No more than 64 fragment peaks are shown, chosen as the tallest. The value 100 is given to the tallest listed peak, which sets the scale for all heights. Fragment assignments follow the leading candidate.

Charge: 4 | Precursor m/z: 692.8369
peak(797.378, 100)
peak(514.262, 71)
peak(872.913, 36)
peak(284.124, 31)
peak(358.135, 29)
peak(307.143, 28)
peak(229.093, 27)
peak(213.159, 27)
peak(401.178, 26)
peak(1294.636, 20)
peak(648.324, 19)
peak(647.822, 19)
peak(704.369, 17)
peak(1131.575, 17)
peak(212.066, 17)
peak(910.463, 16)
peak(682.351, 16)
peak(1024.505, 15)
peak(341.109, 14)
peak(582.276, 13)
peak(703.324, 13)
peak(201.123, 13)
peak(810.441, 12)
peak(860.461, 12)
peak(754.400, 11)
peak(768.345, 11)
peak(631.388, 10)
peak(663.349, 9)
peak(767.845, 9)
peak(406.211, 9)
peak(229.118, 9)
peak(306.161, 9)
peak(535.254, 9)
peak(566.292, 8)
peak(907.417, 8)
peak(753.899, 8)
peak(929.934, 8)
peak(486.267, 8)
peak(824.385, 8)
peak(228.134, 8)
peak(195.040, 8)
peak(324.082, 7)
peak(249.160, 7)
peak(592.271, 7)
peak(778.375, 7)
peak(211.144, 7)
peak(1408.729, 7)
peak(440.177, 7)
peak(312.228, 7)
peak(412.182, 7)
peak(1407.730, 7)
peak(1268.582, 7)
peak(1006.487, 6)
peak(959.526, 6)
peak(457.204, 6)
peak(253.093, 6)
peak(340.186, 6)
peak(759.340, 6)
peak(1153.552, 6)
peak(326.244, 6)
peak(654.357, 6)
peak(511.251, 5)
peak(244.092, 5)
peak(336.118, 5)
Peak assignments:
  797.378 b7+
  514.262 b4+
  872.913 y14++
  284.124 internal PAD
  307.143 y2+
  401.178 b3+
  910.463 b8+
  682.351 b6+
  1024.505 b9+
  582.276 y14+++
  703.324 y11++
  201.123 internal DL-CO
  768.345 y12++ isotope
  663.349 y5+
  767.845 y12++
  406.211 y3+
  229.118 internal DL
  306.161 b5++
  535.254 y4+
  907.417 y7+
  929.934 y15++
  486.267 a4+
  824.385 y13++
  228.134 internal LN
  592.271 internal PLEHD
  778.375 y6+
  211.144 internal LP
  1268.582 y10+
  1006.487 y8+
  253.093 internal HD
  340.186 internal ELP
  1153.552 y9+
  654.357 a6+
  511.251 internal PADLN
Proposed peptide: RDELPADLNPLEHDFVEDKEVC[+57.0215]K
Assignment confidence: 0.99
Next best: none
Modified residues: carbamidomethylation on C22 | Molecular formula: C119H186N32O42S | Calculated monoisotopic mass: 2767.3123 Da | Precursor error: +2.2 ppm | Intensity explained: 60% | Bonds covered: 19 of 22 | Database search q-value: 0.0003 | Order not shown by the fragments: R1-E3, C22-K23

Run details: Enzyme: trypsin. MS2 spectra: HCD, acquired on Q Exactive.